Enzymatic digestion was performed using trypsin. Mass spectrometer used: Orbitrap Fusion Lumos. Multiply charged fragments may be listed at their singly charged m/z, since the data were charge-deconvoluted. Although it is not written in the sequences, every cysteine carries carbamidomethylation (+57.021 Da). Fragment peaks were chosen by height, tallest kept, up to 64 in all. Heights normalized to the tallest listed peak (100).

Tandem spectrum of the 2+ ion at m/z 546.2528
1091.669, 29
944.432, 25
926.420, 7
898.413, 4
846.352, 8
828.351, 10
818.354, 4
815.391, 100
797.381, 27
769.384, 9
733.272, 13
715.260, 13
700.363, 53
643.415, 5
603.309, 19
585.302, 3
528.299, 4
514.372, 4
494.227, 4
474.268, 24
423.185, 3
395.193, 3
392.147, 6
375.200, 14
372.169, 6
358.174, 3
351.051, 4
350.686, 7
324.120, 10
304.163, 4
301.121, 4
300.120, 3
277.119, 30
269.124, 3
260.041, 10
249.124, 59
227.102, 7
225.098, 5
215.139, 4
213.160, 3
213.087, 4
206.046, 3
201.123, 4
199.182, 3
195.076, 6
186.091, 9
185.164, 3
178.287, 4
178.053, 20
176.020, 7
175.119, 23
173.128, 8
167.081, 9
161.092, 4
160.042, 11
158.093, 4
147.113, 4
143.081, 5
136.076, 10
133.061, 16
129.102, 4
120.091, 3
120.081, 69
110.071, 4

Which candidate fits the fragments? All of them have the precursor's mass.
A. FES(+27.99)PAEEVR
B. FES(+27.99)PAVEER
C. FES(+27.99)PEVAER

C fits best. Count the b and y ions that match: 8 for A, 9 for B and 11 for C.

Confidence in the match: 0.90
Annotated peaks: imm. F 120.081, y1-NH3 158.093, y1 175.119, S(+27.99)P-H2O internal 195.076, S(+27.99)P internal 213.087, PE internal 227.102, a2 249.124, b2 277.119, y2 304.163, y6^2+ 350.686, y3-NH3 358.174, y3 375.200, b3 392.147, y4 474.268, y5-H2O 585.302, y5 603.309, y6 700.363, y7-H2O 797.381, y7 815.391, y8-H2O 926.420, y8 944.432